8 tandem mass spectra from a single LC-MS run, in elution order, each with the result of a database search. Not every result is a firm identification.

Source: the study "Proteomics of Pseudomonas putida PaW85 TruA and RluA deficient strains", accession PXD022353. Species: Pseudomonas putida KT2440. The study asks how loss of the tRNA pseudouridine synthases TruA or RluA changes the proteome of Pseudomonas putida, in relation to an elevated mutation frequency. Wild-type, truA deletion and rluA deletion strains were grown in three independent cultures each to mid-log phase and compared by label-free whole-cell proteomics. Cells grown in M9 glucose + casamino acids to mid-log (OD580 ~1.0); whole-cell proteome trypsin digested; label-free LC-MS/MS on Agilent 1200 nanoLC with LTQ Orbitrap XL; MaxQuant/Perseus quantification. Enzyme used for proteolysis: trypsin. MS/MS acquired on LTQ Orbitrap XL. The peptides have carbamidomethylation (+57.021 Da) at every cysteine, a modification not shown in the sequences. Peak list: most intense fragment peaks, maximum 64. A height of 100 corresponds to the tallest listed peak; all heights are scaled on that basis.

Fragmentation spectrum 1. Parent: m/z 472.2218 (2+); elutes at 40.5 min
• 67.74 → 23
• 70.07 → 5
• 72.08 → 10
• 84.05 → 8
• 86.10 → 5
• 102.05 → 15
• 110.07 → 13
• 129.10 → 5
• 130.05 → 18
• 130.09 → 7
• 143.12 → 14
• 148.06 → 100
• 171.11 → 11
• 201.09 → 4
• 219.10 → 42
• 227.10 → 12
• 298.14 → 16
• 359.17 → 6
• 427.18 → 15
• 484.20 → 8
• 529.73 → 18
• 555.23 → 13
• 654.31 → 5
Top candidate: VAPEAEGAAE
Conf.: 85%
PTMs: none
Elemental formula: C39H62N10O17
Share of listed intensity explained: 76%
Organism: Pseudomonas putida
Fragment ions: 148.06 is y1; 219.10 is y2; 171.11 is b2; 654.31 is b7; 130.05 is y1-H2O; 201.09 is y2-H2O; 143.12 is a2; 227.10 is PE internal; 298.14 is APE internal; 427.18 is PEAE internal; 484.20 is PEAEG internal; 70.07 is imm P; 72.08 is imm V; 84.05 is imm E-H2O; 102.05 is imm E

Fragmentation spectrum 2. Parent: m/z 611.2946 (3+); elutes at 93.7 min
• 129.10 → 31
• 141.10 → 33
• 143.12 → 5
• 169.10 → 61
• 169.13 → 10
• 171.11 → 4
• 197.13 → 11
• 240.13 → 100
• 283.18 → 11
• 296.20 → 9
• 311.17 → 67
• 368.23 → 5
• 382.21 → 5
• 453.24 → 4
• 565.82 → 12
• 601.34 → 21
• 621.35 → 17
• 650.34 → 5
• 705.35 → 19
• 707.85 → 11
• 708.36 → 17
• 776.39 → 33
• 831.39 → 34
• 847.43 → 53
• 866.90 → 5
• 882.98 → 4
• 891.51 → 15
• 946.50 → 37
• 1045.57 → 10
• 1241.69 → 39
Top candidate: VASCDLADANRAVENAR
Conf.: 90%
PTMs: only the fixed ones
Elemental formula: C72H122N26O28S
Share of listed intensity explained: 26%
Organism: Pseudomonas putida
Fragment ions: 650.34 is y12++; 707.85 is y13++; 831.39 is y15++; 866.90 is y16++; 171.11 is b2; 240.13 is b3-H2O; 143.12 is a2; 708.36 is y13++ isotope

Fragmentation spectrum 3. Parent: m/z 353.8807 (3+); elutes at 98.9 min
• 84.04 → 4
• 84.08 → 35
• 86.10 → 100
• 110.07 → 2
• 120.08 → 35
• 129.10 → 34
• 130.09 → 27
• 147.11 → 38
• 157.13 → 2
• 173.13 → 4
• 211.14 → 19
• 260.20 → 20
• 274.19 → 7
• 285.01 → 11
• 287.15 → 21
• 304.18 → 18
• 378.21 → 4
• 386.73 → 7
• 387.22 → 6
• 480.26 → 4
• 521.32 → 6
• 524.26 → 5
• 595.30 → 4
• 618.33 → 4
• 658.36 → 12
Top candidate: none found

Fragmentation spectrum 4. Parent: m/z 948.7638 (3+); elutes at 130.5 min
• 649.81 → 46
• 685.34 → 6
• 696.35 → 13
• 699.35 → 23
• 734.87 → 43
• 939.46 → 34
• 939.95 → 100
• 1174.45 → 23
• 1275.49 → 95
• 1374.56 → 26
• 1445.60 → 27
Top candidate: no reliable match

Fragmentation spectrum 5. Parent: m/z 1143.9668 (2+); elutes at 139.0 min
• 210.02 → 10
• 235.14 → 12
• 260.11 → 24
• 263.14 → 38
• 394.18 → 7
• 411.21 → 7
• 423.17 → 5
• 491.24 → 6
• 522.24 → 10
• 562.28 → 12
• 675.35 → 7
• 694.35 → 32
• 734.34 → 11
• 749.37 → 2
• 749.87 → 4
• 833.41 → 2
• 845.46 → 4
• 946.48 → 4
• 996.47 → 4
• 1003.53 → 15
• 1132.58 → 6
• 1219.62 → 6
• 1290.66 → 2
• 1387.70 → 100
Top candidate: unknown

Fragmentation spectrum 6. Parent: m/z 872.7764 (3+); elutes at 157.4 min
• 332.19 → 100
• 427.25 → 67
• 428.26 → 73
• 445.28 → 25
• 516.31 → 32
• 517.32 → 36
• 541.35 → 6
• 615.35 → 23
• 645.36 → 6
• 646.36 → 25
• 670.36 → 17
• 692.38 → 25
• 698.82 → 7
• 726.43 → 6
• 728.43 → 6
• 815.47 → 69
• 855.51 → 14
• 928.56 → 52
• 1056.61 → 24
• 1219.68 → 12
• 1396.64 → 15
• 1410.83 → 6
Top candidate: SRLAQNPQDDEAAYQLSIQQLAR with an M+1 precursor
Conf.: 90%
PTMs: none
Elemental formula: C110H179N35O39
Share of listed intensity explained: 46%
Fragment ions: 615.35 is y5; 728.43 is y6; 815.47 is y7; 928.56 is y8; 1056.61 is y9; 1219.68 is y10; 428.26 is b4; 670.36 is b6; 1396.64 is b13; 698.82 is b13++

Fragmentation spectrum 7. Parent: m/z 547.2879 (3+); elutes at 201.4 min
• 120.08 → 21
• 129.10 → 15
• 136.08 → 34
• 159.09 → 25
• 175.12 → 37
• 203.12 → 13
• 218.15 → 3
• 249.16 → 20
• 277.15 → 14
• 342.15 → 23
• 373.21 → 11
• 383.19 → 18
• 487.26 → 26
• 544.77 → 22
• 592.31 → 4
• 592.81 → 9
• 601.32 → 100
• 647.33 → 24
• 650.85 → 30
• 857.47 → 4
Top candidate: unknown

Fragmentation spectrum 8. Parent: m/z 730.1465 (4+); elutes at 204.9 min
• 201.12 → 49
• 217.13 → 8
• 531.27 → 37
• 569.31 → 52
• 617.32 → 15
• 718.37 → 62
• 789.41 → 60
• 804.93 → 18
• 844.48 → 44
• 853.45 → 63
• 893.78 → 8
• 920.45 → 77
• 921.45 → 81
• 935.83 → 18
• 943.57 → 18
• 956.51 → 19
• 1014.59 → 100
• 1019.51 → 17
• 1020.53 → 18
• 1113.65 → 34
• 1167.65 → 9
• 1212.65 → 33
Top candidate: ISLGIKQLEDDPFSNFVAVNDKGAIVK
Conf.: 90%
PTMs: none
Elemental formula: C132H213N33O41
Share of listed intensity explained: 49%
Organism: Pseudomonas putida
Fragment ions: 844.48 is y8; 943.57 is y9; 1014.59 is y10; 1113.65 is y11; 804.93 is y15++; 853.45 is y16++; 569.31 is y16+++; 201.12 is b2; 1212.65 is b11
Probable co-eluting peptide: ATKLEQVADPLVMATEAELR, 3+, precursor 729.05. Ions: 617.32 is y5; 718.37 is y6; 789.41 is y7; 920.45 is y8; 1019.51 is y9